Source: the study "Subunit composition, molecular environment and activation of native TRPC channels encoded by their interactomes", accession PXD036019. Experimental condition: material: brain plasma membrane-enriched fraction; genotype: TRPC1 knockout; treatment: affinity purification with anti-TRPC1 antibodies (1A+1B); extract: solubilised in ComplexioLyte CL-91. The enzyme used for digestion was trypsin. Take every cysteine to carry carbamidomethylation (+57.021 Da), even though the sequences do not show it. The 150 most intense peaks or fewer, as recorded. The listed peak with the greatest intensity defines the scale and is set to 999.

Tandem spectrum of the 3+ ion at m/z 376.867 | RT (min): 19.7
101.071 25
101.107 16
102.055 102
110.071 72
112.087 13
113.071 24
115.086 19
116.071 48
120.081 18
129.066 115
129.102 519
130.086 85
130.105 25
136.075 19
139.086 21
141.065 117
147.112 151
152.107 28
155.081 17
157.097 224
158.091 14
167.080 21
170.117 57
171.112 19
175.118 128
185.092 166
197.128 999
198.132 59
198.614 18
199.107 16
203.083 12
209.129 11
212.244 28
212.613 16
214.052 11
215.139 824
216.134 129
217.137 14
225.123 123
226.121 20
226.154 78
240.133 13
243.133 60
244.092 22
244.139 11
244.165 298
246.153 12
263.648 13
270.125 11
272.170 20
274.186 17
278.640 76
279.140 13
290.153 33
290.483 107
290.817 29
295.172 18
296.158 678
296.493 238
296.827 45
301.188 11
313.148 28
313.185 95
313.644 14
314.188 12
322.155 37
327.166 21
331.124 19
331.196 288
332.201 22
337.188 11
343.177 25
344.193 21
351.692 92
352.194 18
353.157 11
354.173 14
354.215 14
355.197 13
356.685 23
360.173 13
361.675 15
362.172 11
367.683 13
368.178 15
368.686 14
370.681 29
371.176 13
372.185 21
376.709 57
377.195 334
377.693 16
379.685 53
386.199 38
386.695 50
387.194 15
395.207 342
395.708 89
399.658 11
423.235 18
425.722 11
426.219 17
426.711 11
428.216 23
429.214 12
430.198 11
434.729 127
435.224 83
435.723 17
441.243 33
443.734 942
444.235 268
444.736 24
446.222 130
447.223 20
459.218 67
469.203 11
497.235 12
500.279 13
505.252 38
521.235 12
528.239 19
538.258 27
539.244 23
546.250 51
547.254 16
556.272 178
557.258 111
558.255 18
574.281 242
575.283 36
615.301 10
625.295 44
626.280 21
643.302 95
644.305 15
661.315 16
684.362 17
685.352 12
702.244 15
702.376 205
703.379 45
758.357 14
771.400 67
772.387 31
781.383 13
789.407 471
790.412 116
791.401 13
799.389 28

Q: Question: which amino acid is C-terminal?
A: Residue: lysine (K).

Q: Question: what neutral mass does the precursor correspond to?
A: The m/z less the proton mass (1.00728), all multiplied by 3, is 1127.579 Da.

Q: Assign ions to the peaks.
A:
- 147.112: y1 +K
- 244.165: y2 +P
- 331.196: y3 +S
- 446.222: y4 +D
- 574.281: y5 +Q
- 702.376: y6 +K
- 351.692: y6^2
- 789.407: y7 +S
- 395.207: y7^2
- 443.734: y8^2 +P
- 296.158: y8^3
- 500.279: y9^2 +L
- 243.133: b2 +EL
- 129.102: y1-H2O
- 130.086: y1-NH3
- 226.154: y2-H2O
- 313.185: y3-H2O
- 157.097: y3-H2O^2
- 428.216: y4-H2O
- 556.272: y5-H2O
- 557.258: y5-NH3
- 278.640: y5-H2O^2
- 684.362: y6-H2O
- 685.352: y6-NH3
- 343.177: y6-NH3^2
- 771.400: y7-H2O
- 772.387: y7-NH3
- 386.199: y7-H2O^2
- 386.695: y7-NH3^2
- 434.729: y8-H2O^2
- 435.224: y8-NH3^2
- 225.123: b2-H2O
- 102.055: a1
- 215.139: a2
- 167.080: internal PS-H2O
- 185.092: internal PS
- 216.134: internal SK
- 244.092: internal QD
- 331.124: internal QDS
- 344.193: internal SKQ
- 372.185: internal KQD
- 441.243: internal PSKQ
- 459.218: internal SKQD
- 643.302: internal PSKQDS
- 101.071: imm Q
- 101.107: imm K
- 130.105: y1-H2O M+1
- 217.137: internal SK M+1
- 244.139: b2 M+1
- 279.140: y5-H2O^2 M+1
- 296.493: y8^3 M+1
- 296.827: y8^3 M+2
- 314.188: y3-H2O M+1
- 332.201: y3 M+1
- 352.194: y6^2 M+1
- 387.194: y7-NH3^2 M+1
- 395.708: y7^2 M+1
- 429.214: y4-H2O M+1
- 435.723: y8-NH3^2 M+1
- 444.235: y8^2 M+1
- 444.736: y8^2 M+2
- 447.223: y4 M+1
- 558.255: y5-NH3 M+1
- 575.283: y5 M+1
- 644.305: internal PSKQDS M+1
- 703.379: y6 M+1
- 790.412: y7 M+1

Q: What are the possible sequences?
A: ELPSKQDSPK, 99%